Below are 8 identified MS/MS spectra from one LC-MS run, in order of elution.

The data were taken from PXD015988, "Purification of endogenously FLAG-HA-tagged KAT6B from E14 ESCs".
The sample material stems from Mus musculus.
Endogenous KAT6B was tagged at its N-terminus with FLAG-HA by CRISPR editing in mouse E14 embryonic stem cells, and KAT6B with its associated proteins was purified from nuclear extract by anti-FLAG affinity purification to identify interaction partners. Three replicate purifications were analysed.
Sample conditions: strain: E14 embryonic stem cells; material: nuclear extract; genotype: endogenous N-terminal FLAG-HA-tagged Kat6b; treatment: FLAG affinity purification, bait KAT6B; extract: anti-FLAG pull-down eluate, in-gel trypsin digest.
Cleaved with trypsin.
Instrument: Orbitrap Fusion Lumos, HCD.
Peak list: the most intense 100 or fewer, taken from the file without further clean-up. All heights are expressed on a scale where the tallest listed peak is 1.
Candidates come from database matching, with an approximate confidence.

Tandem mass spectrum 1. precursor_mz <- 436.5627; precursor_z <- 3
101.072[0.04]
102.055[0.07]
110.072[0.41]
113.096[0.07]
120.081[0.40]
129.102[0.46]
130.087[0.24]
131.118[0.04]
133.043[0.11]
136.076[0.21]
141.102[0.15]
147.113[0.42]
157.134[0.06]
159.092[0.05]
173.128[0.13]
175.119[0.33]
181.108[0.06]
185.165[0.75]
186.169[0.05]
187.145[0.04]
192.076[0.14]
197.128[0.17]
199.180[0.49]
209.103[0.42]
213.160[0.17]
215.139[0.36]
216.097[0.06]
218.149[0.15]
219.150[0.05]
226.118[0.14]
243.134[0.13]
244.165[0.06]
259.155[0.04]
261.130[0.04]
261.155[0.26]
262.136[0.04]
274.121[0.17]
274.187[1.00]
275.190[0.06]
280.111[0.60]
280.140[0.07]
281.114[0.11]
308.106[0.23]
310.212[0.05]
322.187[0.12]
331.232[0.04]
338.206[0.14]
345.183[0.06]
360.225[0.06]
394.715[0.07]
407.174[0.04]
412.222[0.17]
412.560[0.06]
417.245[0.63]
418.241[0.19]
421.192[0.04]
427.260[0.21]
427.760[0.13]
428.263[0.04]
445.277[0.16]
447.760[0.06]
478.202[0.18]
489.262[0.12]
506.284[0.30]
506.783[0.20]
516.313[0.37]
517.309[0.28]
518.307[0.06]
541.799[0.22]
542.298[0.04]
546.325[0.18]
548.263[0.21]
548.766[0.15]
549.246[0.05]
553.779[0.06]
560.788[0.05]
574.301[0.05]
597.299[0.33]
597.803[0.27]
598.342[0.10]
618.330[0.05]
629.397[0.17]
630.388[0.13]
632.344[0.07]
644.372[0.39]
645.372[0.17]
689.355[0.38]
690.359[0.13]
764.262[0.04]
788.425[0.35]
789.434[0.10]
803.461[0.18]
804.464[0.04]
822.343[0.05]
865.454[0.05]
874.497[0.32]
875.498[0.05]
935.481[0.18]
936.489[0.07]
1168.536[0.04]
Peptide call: VIC[Carbamidomethyl]FVGDKDVR (secure)
Mods: carbamidomethylation on C3; Theoretical neutral mass: 1306.6704 Da; Share of listed intensity explained: 29%; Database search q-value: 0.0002; Neutral mass: 1306.666 Da
Assigned peaks: {"175.12": "y1", "274.19": "y2", "517.31": "y4", "259.16": "y4(2+)", "632.34": "y5", "689.36": "y6", "345.18": "y6(2+)", "788.43": "y7", "394.72": "y7(2+)", "935.48": "y8", "548.26": "y9(2+)", "213.16": "b2", "185.17": "a2", "407.17": "int(C[Carbamidomethyl]FV)", "421.19": "int(IC[Carbamidomethyl]F)", "120.08": "F immonium", "133.04": "C(cam) immonium", "186.17": "a2 M+1", "275.19": "y2 M+1", "518.31": "y4 M+1", "548.77": "y9(2+) M+1", "690.36": "y6 M+1", "789.43": "y7 M+1", "936.49": "y8 M+1"}

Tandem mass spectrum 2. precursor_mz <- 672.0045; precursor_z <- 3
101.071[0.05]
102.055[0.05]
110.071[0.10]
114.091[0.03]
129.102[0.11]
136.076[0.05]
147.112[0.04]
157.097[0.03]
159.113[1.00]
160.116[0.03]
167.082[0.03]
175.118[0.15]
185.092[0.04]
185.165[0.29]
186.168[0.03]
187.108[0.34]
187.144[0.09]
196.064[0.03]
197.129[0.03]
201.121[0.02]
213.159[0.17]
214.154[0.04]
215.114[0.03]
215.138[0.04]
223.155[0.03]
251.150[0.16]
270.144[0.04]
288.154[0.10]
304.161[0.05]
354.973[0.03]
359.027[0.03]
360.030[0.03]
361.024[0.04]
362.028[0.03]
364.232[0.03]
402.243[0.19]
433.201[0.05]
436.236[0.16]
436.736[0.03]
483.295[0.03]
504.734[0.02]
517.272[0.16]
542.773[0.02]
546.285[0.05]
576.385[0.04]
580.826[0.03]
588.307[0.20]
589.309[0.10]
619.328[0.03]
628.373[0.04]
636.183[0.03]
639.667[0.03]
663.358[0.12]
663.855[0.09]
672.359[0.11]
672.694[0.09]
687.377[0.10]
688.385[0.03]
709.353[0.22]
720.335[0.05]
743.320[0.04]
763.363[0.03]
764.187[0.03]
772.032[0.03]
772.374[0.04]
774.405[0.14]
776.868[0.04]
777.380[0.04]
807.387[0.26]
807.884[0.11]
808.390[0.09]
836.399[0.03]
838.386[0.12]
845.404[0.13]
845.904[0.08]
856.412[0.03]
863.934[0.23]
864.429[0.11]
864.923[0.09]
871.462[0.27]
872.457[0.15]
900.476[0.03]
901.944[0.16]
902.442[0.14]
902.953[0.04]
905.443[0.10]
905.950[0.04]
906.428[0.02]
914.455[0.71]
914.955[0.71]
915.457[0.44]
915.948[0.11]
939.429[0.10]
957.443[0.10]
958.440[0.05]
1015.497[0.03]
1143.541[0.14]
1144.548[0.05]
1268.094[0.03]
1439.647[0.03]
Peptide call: SVTLARPC[Carbamidomethyl]EEPSVADAVGR (secure)
Mods: carbamidomethylation on C8; Theoretical neutral mass: 2012.9949 Da; Share of listed intensity explained: 63%; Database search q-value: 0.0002; Neutral mass: 2012.992 Da
Assigned peaks: {"175.12": "y1", "402.24": "y4", "517.27": "y5", "588.31": "y6", "687.38": "y7", "774.41": "y8", "871.46": "y9", "436.24": "y9(2+)", "807.39": "y15(2+)", "863.93": "y16(2+)", "914.46": "y17(2+)", "187.11": "b2", "288.15": "b3", "628.37": "b6", "1143.54": "b10", "215.11": "y2-NH3", "763.36": "y14-NH3(2+)", "905.44": "y17-H2O(2+)", "270.14": "b3-H2O", "159.11": "a2", "129.10": "int(VG-CO)", "157.10": "int(VG)", "167.08": "int(PS-H2O)", "185.09": "int(PS)", "187.14": "int(TL-CO)", "197.13": "int(TL-H2O)", "201.12": "int(VT)", "215.14": "int(TL)", "102.06": "E immonium", "160.12": "a2 M+1", "436.74": "y9(2+) M+1", "589.31": "y6 M+1", "688.39": "y7 M+1", "807.88": "y15(2+) M+1", "808.39": "y15(2+) M+2", "864.43": "y16(2+) M+1", "864.92": "y16(2+) M+2", "905.95": "y17-H2O(2+) M+1", "914.96": "y17(2+) M+1", "915.46": "y17(2+) M+2", "1144.55": "b10 M+1"}

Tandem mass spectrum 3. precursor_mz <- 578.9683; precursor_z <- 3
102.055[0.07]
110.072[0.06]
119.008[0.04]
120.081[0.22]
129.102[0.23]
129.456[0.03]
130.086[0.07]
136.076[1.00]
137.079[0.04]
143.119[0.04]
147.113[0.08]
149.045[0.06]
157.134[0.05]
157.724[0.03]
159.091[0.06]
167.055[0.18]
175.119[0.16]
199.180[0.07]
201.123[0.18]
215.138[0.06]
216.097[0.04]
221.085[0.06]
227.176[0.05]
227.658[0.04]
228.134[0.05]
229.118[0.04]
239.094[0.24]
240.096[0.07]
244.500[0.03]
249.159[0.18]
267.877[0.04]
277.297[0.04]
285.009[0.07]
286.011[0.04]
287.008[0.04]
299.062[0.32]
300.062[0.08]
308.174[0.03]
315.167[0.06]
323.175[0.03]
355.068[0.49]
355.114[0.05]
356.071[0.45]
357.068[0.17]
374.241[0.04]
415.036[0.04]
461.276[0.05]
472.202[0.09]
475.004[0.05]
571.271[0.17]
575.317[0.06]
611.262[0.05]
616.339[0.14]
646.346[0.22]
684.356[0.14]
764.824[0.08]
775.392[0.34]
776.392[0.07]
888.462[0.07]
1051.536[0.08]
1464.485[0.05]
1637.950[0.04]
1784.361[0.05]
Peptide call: VEAGDVIYIEANSGAVK (secure)
Mods: none; Theoretical neutral mass: 1733.8836 Da; Share of listed intensity explained: 43%; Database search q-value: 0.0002; Neutral mass: 1733.883 Da
Assigned peaks: {"147.11": "y1", "374.24": "y4", "461.28": "y5", "575.32": "y6", "646.35": "y7", "775.39": "y8", "1051.54": "y10", "229.12": "b2", "472.20": "b5", "571.27": "b6", "684.36": "b7", "129.10": "y1-H2O", "130.09": "y1-NH3", "315.17": "y7-NH3(2+)", "201.12": "a2", "216.10": "int(SGA)", "228.13": "int(GAV)", "102.06": "E immonium", "136.08": "Y immonium", "137.08": "Y immonium M+1", "776.39": "y8 M+1"}

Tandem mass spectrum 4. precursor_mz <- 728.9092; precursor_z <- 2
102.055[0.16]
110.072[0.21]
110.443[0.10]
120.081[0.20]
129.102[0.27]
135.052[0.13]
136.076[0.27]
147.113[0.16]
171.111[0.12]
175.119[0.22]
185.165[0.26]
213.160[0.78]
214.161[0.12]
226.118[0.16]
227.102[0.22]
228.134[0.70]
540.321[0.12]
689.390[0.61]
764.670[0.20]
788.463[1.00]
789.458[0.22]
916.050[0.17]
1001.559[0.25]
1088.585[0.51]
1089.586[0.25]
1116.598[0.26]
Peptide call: LNLDNVVSVSIGAR (probable)
Mods: none; Theoretical neutral mass: 1455.8045 Da; Share of listed intensity explained: 41%; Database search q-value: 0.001; Neutral mass: 1455.804 Da
Assigned peaks: {"175.12": "y1", "689.39": "y7", "788.46": "y8", "1001.56": "y10", "1116.60": "y11", "228.13": "b2", "171.11": "int(IG)"}

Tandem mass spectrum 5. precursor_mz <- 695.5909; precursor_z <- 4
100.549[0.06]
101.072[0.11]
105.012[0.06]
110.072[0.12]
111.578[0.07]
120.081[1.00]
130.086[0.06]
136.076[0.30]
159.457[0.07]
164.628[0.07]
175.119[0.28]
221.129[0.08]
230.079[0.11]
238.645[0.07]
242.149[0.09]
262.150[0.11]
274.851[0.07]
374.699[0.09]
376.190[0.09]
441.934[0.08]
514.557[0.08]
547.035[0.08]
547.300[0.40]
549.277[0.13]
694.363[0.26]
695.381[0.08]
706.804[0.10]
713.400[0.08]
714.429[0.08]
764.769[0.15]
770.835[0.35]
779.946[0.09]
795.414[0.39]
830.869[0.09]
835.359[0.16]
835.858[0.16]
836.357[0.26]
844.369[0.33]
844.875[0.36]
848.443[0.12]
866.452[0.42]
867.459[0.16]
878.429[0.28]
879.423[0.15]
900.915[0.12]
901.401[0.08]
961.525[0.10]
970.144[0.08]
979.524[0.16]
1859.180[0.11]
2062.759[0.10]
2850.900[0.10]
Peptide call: QEDKAEAMSGHIDQFLIATFMQLR (probable)
Mods: none; Theoretical neutral mass: 2778.3469 Da; Share of listed intensity explained: 58%; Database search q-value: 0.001; Neutral mass: 2778.334 Da
Assigned peaks: {"175.12": "y1", "547.30": "y4", "795.41": "y6", "866.45": "y7", "706.80": "b13(2+)", "770.84": "b14(2+)", "844.37": "b15(2+)", "900.92": "b16(2+)", "848.44": "y7-H2O", "961.53": "y8-H2O", "835.36": "b15-H2O(2+)", "101.07": "a1", "242.15": "int(QL)", "110.07": "H immonium", "120.08": "F immonium", "835.86": "b15-H2O(2+) M+1", "836.36": "b15-H2O(2+) M+2", "844.88": "b15(2+) M+1", "867.46": "y7 M+1"}

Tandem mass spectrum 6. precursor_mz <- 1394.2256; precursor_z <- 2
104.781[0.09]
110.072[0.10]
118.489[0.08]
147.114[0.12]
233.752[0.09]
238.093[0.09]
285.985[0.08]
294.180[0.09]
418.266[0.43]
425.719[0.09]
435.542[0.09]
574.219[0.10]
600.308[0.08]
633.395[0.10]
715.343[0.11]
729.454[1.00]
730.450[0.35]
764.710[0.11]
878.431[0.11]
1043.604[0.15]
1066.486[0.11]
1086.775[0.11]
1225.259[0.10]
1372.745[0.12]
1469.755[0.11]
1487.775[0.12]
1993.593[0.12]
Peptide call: VGVLDC[Carbamidomethyl]ALNSVTADSEINSLPTISALK (probable)
Mods: carbamidomethylation on C6; Theoretical neutral mass: 2786.4372 Da; Share of listed intensity explained: 51%; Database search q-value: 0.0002; Neutral mass: 2786.437 Da
Assigned peaks: {"147.11": "y1", "418.27": "y4", "729.45": "y7", "1043.60": "y10", "1372.75": "y13", "1487.78": "y14", "715.34": "b7", "1469.76": "y14-H2O"}

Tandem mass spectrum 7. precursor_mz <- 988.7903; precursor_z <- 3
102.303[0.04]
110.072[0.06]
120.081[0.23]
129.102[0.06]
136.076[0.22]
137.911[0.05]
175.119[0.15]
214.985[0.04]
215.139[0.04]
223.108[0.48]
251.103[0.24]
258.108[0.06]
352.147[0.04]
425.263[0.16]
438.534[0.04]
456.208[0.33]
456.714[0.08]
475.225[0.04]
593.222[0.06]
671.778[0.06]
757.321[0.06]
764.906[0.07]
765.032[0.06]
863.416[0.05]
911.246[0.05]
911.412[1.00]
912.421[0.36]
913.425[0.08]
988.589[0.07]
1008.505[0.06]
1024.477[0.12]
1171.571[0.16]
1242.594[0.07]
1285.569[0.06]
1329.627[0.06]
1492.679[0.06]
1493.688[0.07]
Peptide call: SYTSGNFTLMQEIYSAFLPGGC[Carbamidomethyl]DHLR (probable)
Mods: carbamidomethylation on C22; Theoretical neutral mass: 2963.3582 Da; Share of listed intensity explained: 85%; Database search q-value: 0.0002; Neutral mass: 2963.349 Da
Assigned peaks: {"175.12": "y1", "425.26": "y3", "911.41": "y8", "456.21": "y8(2+)", "1024.48": "y9", "1171.57": "y10", "1242.59": "y11", "1329.63": "y12", "1492.68": "y13", "251.10": "b2", "352.15": "b3", "757.32": "b7", "593.22": "b6-NH3", "223.11": "a2", "215.14": "int(TL)", "258.11": "int(QE)", "110.07": "H immonium", "120.08": "F immonium", "136.08": "Y immonium", "456.71": "y8(2+) M+1", "912.42": "y8 M+1", "913.43": "y8 M+2", "1493.69": "y13 M+1"}

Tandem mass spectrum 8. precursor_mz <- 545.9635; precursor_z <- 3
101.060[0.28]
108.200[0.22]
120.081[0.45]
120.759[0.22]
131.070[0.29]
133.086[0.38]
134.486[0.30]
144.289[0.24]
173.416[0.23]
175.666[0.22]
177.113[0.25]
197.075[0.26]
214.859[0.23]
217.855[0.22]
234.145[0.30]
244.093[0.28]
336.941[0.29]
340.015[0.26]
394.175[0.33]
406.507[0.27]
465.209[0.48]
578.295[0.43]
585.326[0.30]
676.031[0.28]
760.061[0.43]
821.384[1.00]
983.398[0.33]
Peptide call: ASILAFLVNELAC[Carbamidomethyl]SK (probable)
Mods: carbamidomethylation on C13; Theoretical neutral mass: 1634.8702 Da; Share of listed intensity explained: 34%; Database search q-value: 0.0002; Neutral mass: 1634.869 Da
Assigned peaks: {"234.15": "y2", "394.18": "y3", "465.21": "y4", "578.30": "y5", "821.38": "y7", "120.08": "F immonium"}